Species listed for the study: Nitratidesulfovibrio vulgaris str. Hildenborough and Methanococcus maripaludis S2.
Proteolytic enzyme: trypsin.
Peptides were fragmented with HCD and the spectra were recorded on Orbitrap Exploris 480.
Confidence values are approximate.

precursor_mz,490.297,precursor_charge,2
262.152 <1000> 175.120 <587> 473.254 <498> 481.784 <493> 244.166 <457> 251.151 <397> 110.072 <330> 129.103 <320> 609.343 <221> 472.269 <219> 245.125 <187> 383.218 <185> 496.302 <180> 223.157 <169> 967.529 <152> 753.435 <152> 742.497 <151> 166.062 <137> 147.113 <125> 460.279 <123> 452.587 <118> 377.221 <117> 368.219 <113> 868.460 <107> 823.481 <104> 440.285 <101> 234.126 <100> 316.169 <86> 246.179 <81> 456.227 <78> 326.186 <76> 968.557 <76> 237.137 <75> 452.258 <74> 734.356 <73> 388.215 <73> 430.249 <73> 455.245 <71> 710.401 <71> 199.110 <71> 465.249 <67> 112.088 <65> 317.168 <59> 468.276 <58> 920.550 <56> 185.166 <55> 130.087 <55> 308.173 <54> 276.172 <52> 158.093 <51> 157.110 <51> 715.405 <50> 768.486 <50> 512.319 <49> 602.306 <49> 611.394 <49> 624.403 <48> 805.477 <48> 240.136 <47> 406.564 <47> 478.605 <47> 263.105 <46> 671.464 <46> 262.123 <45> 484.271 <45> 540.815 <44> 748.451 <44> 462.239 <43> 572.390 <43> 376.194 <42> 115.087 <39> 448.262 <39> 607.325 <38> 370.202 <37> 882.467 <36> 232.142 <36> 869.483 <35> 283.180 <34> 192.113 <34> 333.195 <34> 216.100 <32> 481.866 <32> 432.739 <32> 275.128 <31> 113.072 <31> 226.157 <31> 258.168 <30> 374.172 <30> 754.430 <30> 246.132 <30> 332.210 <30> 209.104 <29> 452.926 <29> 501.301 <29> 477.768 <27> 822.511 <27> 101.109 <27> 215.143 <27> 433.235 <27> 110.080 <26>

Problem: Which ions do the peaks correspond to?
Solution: 110.072 H immonium; 112.088 R-17 immonium; 157.110 y1-18; 158.093 y1-17; 175.120 y1; 232.142 y2; 468.276 y4; 481.784 precursor-17^2; 512.319 b4; 611.394 b5; 710.401 y6; 748.451 b6; 805.477 b7; 823.481 y7

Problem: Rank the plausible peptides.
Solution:
  RILEVHGR (0.99)
Further peaks fit a co-eluting peptide: LHHLVDEKIHAR (3+, m/z 489.95): 251.151 b2; 383.218 y3; 388.215 b3; 496.302 y4; 501.301 b4; 624.403 y5